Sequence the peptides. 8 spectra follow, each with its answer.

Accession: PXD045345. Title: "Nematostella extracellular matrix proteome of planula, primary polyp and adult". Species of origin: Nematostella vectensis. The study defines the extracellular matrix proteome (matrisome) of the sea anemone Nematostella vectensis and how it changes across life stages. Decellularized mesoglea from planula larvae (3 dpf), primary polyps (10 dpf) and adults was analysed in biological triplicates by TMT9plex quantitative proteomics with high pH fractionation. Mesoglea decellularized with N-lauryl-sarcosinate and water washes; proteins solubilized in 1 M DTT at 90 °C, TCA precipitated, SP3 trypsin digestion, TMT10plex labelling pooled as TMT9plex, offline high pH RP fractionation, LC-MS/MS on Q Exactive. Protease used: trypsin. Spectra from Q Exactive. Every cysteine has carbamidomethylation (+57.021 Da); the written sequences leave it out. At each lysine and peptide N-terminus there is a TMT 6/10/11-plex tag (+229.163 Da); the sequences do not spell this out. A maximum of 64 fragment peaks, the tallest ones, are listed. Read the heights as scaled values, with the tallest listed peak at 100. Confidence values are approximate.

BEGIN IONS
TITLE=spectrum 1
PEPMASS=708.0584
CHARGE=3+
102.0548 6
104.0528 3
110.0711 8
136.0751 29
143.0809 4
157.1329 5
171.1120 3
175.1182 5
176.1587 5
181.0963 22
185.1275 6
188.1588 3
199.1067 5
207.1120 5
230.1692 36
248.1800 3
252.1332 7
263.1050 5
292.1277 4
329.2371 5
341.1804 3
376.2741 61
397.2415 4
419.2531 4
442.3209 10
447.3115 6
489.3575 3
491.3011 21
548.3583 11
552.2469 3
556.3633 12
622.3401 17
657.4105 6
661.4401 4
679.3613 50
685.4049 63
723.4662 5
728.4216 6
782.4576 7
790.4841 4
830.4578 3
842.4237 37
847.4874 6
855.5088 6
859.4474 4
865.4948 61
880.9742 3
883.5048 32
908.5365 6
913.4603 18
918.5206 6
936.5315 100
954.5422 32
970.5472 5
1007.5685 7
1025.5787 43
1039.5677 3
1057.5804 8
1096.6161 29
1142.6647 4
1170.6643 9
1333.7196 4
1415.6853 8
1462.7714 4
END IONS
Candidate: VINEPTAAALAYGMDK 99%
Mass error: -0.6 ppm | Protein: Stress-70 protein, mitochondrial (NEMVEDRAFT_v1g86017, A7RLN7) | Organism: Nematostella vectensis
Labelled peaks:
376.2741  y1
491.3011  y2
622.3401  y3
679.3613  y4
842.4237  y5
913.4603  y6
329.2371  b1
442.3209  b2
556.3633  b3
685.4049  b4
782.4576  b5
883.5048  b6
954.5422  b7
1025.5787  b8
1096.6161  b9
865.4948  b6-H2O
936.5315  b7-H2O
1007.5685  b8-H2O
657.4105  a4
855.5088  a6
143.0809  internal AA
157.1329  internal AL-CO
171.1120  internal PT-CO
181.0963  internal PT-H2O
185.1275  internal AL
199.1067  internal PT
292.1277  internal AYG
341.1804  internal PTAA
102.0548  imm. E
104.0528  imm. M
136.0751  imm. Y
230.1692  whole tag

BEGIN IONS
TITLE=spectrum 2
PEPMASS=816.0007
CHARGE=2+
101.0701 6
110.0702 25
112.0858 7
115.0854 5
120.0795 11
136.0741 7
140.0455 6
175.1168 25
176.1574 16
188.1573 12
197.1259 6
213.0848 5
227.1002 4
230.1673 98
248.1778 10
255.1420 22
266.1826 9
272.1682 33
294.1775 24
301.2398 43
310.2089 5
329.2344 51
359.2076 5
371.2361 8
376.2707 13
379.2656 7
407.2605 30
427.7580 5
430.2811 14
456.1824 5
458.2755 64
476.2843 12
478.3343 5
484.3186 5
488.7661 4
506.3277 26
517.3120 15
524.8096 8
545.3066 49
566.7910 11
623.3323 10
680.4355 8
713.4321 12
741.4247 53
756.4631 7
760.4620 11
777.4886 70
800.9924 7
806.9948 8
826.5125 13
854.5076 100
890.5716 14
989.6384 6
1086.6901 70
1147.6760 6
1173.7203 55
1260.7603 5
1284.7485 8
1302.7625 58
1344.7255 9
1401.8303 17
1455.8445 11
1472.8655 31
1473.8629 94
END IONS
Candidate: VESPVLPPVLVPR 99%
Mass error: -9.3 ppm | Protein: Mothers against decapentaplegic homolog (NEMVEDRAFT_v1g228395, A7RNC1) | Organism: Nematostella vectensis
Labelled peaks:
175.1168  y1
272.1682  y2
371.2361  y3
484.3186  y4
680.4355  y6
777.4886  y7
890.5716  y8
989.6384  y9
1086.6901  y10
1173.7203  y11
1302.7625  y12
329.2344  b1
458.2755  b2
545.3066  b3
741.4247  b5
854.5076  b6
1147.6760  b9
1260.7603  b10
255.1420  y2-NH3
760.4620  y7-NH3
1284.7485  y12-H2O
301.2398  a1
430.2811  a2
517.3120  a3
713.4321  a5
826.5125  a6
806.9948  precursor-H2O^2
197.1259  internal PV
294.1775  internal PPV
310.2089  internal PVL
407.2605  internal PVLP
506.3277  internal PPVLV
112.0858  imm. R-NH3
230.1673  whole tag

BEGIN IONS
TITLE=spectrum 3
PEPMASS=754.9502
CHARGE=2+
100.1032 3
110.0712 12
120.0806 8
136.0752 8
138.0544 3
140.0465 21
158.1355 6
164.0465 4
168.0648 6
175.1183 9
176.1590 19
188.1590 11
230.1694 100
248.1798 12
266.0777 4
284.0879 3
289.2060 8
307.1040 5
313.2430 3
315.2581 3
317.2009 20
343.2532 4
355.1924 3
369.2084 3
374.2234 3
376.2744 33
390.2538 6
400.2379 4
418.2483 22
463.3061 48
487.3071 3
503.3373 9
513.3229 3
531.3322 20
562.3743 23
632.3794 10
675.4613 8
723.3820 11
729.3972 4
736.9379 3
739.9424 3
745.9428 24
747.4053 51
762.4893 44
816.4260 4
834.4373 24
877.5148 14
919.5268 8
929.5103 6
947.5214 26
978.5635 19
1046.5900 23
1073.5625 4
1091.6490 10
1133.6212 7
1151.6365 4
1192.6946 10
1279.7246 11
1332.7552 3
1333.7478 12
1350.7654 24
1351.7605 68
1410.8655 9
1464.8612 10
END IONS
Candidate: STLTDSLVSK 99%
Mass error: -0.3 ppm
Labelled peaks:
376.2744  y1
463.3061  y2
562.3743  y3
675.4613  y4
762.4893  y5
877.5148  y6
978.5635  y7
1091.6490  y8
1192.6946  y9
317.2009  b1
418.2483  b2
531.3322  b3
632.3794  b4
747.4053  b5
834.4373  b6
947.5214  b7
1046.5900  b8
1133.6212  b9
400.2379  b2-H2O
513.3229  b3-H2O
729.3972  b5-H2O
816.4260  b6-H2O
929.5103  b7-H2O
289.2060  a1
390.2538  a2
503.3373  a3
919.5268  a7
745.9428  precursor-H2O^2
230.1694  whole tag

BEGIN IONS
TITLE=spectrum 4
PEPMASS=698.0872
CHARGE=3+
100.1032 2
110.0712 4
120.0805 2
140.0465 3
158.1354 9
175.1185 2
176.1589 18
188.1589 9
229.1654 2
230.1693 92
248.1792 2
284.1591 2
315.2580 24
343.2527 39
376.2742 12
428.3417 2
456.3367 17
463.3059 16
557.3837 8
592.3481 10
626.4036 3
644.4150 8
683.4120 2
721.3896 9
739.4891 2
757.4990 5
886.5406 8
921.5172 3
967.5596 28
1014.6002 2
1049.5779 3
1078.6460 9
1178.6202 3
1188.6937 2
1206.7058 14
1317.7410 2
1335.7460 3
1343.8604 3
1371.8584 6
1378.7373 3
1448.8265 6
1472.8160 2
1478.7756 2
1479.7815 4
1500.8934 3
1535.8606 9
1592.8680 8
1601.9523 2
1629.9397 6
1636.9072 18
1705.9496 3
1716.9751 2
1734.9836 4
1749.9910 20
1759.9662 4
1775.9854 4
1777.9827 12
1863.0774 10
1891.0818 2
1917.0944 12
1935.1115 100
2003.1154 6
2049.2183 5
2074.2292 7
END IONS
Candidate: IITSIEQKEESK 99%
Mass error: +0.1 ppm | Protein: 14-3-3 domain-containing protein (NEMVEDRAFT_v1g104509, A7S4S2) | Organism: Nematostella vectensis
Labelled peaks:
376.2742  y1
463.3059  y2
592.3481  y3
721.3896  y4
1078.6460  y5
1206.7058  y6
1335.7460  y7
1448.8265  y8
1535.8606  y9
1636.9072  y10
1749.9910  y11
343.2527  b1
456.3367  b2
557.3837  b3
644.4150  b4
757.4990  b5
886.5406  b6
1014.6002  b7
1371.8584  b8
1500.8934  b9
1629.9397  b10
1716.9751  b11
1188.6937  y6-H2O
1317.7410  y7-H2O
626.4036  b4-H2O
739.4891  b5-H2O
315.2580  a1
428.3417  a2
1343.8604  a8
1601.9523  a10
230.1693  whole tag

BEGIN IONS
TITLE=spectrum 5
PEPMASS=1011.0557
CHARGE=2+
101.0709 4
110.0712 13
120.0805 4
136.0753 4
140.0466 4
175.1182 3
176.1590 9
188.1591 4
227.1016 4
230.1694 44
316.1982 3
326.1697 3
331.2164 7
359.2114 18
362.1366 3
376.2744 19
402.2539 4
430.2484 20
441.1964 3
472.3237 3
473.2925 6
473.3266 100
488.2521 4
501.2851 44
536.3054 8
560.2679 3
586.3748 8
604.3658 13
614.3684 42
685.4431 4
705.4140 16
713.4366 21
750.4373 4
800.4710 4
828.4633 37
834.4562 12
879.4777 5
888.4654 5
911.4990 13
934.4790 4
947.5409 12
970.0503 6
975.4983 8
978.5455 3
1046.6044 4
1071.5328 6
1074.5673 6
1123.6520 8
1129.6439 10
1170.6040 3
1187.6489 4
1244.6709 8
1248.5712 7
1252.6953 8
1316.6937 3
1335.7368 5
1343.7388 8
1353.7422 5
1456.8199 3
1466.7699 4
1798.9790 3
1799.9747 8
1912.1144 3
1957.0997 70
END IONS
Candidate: EAAIVDM[+15.9949]VLETMPK 99%
Mass error: -1.1 ppm | Protein: Band 7 domain-containing protein (NEMVEDRAFT_v1g160746, A7RMZ4) | Organism: Nematostella vectensis
Labelled peaks:
376.2744  y1
473.3266  y2
604.3658  y3
705.4140  y4
834.4562  y5
947.5409  y6
1046.6044  y7
359.2114  b1
430.2484  b2
501.2851  b3
614.3684  b4
713.4366  b5
828.4633  b6
975.4983  b7
1074.5673  b8
1187.6489  b9
1316.6937  b10
1129.6439  y8-CH4SO
1244.6709  y9-CH4SO
1343.7388  y10-CH4SO
1456.8199  y11-CH4SO
911.4990  b7-CH4SO
1123.6520  b9-CH4SO
1252.6953  b10-CH4SO
1353.7422  b11-CH4SO
331.2164  a1
402.2539  a2
473.2925  a3
586.3748  a4
685.4431  a5
800.4710  a6
362.1366  internal VDM[+15.9949]
230.1694  whole tag

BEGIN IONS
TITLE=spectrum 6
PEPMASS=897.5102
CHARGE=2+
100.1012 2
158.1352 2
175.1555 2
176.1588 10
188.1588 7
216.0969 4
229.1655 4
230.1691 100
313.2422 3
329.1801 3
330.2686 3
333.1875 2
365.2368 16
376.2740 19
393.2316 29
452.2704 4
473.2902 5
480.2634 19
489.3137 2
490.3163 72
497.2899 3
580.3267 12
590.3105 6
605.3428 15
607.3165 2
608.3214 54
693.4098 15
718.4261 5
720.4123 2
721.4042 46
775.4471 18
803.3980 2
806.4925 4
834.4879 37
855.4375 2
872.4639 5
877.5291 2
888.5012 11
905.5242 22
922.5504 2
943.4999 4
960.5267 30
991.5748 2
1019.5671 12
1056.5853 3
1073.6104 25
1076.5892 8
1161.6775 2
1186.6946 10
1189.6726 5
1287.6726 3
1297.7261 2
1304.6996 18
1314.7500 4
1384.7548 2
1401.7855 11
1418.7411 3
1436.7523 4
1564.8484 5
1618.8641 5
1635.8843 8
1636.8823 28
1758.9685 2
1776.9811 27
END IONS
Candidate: YSQILANGLDNK 99%
Mass error: -1.7 ppm | Protein: Small ribosomal subunit protein uS13 (NEMVEDRAFT_v1g245261, A7SH82) | Organism: Nematostella vectensis
Labelled peaks:
376.2740  y1
490.3163  y2
605.3428  y3
718.4261  y4
775.4471  y5
960.5267  y7
1073.6104  y8
1186.6946  y9
1314.7500  y10
1401.7855  y11
393.2316  b1
480.2634  b2
608.3214  b3
721.4042  b4
834.4879  b5
905.5242  b6
1019.5671  b7
1076.5892  b8
1189.6726  b9
1304.6996  b10
1418.7411  b11
473.2902  y2-NH3
872.4639  y6-NH3
943.4999  y7-NH3
1056.5853  y8-NH3
1297.7261  y10-NH3
1384.7548  y11-NH3
590.3105  b3-H2O
1287.6726  b10-NH3
365.2368  a1
452.2704  a2
580.3267  a3
693.4098  a4
806.4925  a5
877.5291  a6
991.5748  a7
1161.6775  a9
888.5012  precursor-H2O^2
216.0969  internal SQ
329.1801  internal SQI
230.1691  whole tag

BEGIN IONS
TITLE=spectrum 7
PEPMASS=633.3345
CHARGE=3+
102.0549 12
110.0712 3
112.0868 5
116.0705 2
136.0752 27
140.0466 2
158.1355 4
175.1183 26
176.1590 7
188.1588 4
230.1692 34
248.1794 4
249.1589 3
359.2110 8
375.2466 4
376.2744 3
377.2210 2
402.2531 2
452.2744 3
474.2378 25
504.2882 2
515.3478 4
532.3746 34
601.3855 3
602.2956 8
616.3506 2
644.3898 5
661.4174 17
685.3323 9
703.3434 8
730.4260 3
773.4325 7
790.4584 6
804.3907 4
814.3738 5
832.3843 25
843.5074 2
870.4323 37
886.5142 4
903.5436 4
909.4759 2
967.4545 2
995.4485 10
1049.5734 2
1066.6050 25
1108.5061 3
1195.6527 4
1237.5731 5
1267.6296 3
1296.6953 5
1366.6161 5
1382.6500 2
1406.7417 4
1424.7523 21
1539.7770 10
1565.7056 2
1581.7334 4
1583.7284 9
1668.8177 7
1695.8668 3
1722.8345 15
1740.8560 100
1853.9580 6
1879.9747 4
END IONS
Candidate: EDQTEYLEEKR 99%
Mass error: -0.9 ppm
Labelled peaks:
175.1183  y1
532.3746  y2
661.4174  y3
790.4584  y4
903.5436  y5
452.2744  y5^2
1066.6050  y6
1195.6527  y7
1296.6953  y8
1424.7523  y9
1539.7770  y10
359.2110  b1
474.2378  b2
602.2956  b3
703.3434  b4
832.3843  b5
995.4485  b6
1237.5731  b8
1366.6161  b9
515.3478  y2-NH3
644.3898  y3-NH3
773.4325  y4-NH3
886.5142  y5-NH3
1049.5734  y6-NH3
1406.7417  y9-H2O
685.3323  b4-H2O
814.3738  b5-H2O
804.3907  a5
967.4545  a6
616.3506  internal EEK
102.0549  imm. E
112.0868  imm. R-NH3
136.0752  imm. Y
230.1692  whole tag

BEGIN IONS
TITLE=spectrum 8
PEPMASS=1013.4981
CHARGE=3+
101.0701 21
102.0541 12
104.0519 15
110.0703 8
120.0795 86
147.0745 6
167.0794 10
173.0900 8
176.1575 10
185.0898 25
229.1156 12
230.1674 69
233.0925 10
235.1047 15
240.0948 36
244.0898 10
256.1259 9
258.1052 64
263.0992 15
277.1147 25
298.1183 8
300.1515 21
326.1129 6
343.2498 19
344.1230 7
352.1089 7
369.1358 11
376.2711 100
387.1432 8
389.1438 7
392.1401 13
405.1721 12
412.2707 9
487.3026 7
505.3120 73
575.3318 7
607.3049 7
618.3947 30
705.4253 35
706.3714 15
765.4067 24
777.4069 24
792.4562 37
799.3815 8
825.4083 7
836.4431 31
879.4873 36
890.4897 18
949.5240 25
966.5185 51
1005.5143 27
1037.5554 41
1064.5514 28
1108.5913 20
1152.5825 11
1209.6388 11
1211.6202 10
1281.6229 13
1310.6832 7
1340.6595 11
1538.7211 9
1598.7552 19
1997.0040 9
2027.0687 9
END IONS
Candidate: LCYVALDFEQEMTTAASSSSLEK 99%
Mass error: -10.0 ppm | Protein: Uncharacterized protein (NEMVEDRAFT_v1g188243, A7SCN8) | Organism: Nematostella vectensis
Labelled peaks:
376.2711  y1
505.3120  y2
618.3947  y3
705.4253  y4
792.4562  y5
879.4873  y6
966.5185  y7
1037.5554  y8
1108.5913  y9
1209.6388  y10
1310.6832  y11
343.2498  b1
765.4067  b4
836.4431  b5
949.5240  b6
1064.5514  b7
1211.6202  b8
1340.6595  b9
487.3026  y2-H2O
173.0900  internal TA
229.1156  internal LD
233.0925  internal MT
235.1047  internal DF-CO
240.0948  internal EQ-H2O
258.1052  internal EQ
263.0992  internal DF
277.1147  internal FE
300.1515  internal ALD
369.1358  internal EQE-H2O
387.1432  internal EQE
389.1438  internal QEM
392.1401  internal DFE
405.1721  internal FEQ
101.0701  imm. Q
102.0541  imm. E
104.0519  imm. M
120.0795  imm. F
230.1674  whole tag